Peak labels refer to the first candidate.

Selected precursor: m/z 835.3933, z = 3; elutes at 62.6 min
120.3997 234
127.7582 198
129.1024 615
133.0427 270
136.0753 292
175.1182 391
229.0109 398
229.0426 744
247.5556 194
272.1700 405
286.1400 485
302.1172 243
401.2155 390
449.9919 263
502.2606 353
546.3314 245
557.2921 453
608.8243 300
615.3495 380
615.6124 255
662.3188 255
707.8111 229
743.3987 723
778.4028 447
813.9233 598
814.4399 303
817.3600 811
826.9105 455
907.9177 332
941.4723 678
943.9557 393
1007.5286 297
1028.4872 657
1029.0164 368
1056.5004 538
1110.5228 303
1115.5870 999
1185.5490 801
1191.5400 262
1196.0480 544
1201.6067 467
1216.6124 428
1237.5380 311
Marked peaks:
175.1182,y1
401.2155,y3
502.2606,y4
615.3495,y5
778.4028,y6
941.4723,y7
1056.5004,y8
1185.5490,y9
907.9177,y14++
1196.0480,y20++
286.1400,b3
1028.4872,b10
1191.5400,b11
136.0753,Imm-Y
Top hit: IGDYGLAHSNYKEDYYLTPER - 0.99
Modifications: none; Monoisotopic mass: 2503.1656 Da; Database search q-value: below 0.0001; From protein: Serine/threonine-protein kinase LMTK3 (LMTK3, Q96Q04); Position in protein: 282-302; Species: Homo sapiens; Observed mass: 2503.158 Da

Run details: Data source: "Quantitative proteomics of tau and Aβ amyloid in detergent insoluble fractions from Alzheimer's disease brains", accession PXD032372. The sample originates from Homo sapiens. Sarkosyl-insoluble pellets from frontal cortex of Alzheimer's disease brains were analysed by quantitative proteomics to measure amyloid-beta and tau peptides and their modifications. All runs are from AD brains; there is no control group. The sample: material: frontal cortex; clinical group: Alzheimer's disease. The digesting enzyme was trypsin. The peptide ions were fragmented by HCD; the mass spectrometer was Orbitrap Eclipse.